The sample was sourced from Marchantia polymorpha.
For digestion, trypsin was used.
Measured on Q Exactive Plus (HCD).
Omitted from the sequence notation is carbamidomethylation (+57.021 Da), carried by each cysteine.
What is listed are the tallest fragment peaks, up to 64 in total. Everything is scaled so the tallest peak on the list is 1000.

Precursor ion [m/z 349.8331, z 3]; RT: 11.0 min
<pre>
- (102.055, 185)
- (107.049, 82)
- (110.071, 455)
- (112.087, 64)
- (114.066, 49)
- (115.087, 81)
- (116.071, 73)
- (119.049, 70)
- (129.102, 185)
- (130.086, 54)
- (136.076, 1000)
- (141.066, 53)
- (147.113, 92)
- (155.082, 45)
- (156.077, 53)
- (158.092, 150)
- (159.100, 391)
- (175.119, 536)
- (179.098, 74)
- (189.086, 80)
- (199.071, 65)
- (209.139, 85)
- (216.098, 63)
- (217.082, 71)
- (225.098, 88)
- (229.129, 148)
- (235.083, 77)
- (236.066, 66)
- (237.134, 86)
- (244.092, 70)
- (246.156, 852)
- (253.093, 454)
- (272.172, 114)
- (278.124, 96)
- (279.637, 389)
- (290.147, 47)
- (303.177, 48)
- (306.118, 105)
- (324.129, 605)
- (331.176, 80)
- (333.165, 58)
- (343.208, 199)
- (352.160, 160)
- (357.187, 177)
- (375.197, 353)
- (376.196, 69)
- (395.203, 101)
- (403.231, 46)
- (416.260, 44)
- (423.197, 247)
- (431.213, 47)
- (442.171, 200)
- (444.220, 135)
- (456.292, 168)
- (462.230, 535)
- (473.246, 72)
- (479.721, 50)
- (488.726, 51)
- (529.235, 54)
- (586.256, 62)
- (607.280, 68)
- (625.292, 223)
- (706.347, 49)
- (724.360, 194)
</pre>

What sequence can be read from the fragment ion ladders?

The uncharged mass of the precursor at m/z 349.8331 (3+) is 1046.477 Da.

y ions in order from the C-terminus, measured from water plus a proton (19.018):
y1 175.119: +156.101 = R
y2 246.156: +71.037 = A
y3 375.197: +129.041 = E
y4 462.230: +87.033 = S
y5 625.292: +163.062 = Y
y6 724.360: +99.068 = V
Step from the last y ion to MH+: 323.12 = tentatively H + W, order unknown

b series, read from the N-terminus, beginning at a proton (1.007):
b? 324.129: +323.122 = tentatively H + W, order unknown
b? 423.197: +99.068 = V
b? 586.256: +163.059 = Y

The steps fix <323.122>VYSEAR, where a mass stands for residues that they leave open.

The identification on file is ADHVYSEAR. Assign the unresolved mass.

ADH weighs 323.123, for the gap of 323.122.
Peptide mass: 1046.478 Da (calculated).

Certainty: 99%
Ions assigned:
175.119 → y1
246.156 → y2
375.197 → y3
462.230 → y4
625.292 → y5
724.360 → y6
431.213 → y7^2
488.726 → y8^2
324.129 → b3
423.197 → b4
586.256 → b5
158.092 → y1-17
229.129 → y2-17
357.187 → y3-18
179.098 → y3-18^2
444.220 → y4-18
607.280 → y5-18
706.347 → y6-18
479.721 → y8-18^2
306.118 → b3-18
395.203 → a4
189.086 → SE-28 internal
199.071 → SE-18 internal
209.139 → HV-28 internal
217.082 → SE internal
225.098 → DH-28 internal
237.134 → HV internal
253.093 → DH internal
352.160 → DHV internal
102.055 → imm(E)
110.071 → imm(H)
112.087 → imm(R-17)
136.076 → imm(Y)